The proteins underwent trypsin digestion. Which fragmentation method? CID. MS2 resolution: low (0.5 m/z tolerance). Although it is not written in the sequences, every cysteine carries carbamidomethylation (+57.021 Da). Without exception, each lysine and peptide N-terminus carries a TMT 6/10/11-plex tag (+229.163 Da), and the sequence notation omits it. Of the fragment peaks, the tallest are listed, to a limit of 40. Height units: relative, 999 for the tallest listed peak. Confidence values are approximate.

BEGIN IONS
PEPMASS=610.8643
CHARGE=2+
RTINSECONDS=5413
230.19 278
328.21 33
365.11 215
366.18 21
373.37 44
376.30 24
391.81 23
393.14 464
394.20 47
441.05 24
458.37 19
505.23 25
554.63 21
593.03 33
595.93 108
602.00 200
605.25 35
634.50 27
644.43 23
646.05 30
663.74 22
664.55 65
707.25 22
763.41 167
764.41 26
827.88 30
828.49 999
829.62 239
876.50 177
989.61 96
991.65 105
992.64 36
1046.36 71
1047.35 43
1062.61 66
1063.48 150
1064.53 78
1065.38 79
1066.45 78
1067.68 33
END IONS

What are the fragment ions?
458.37 (y4+); 644.43 (y6+ +SV); 828.49 (y8+ +PS); 393.14 (b1+ +Y); 763.41 (b5+); 876.50 (b6+ +L); 989.61 (b7+ +L); 328.21 (y3-NH3+); 365.11 (a1+); 602.00 (precursor-H2O++); 394.20 (b1+ isotope); 764.41 (b5+ isotope); 829.62 (y8+ isotope)

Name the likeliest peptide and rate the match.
{"YPSSVLLGR": "99%"}

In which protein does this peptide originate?
Reticulon-3 (Rtn3, Q9ES97, Mus musculus), residues 292 to 300.

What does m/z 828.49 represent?
The annotation at m/z 828.49 is y8+, which stands for the last 8 residues (PSSVLLGR), charge 1+.

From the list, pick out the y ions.
y4, y6 and y8.

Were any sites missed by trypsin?
Missed sites: 0.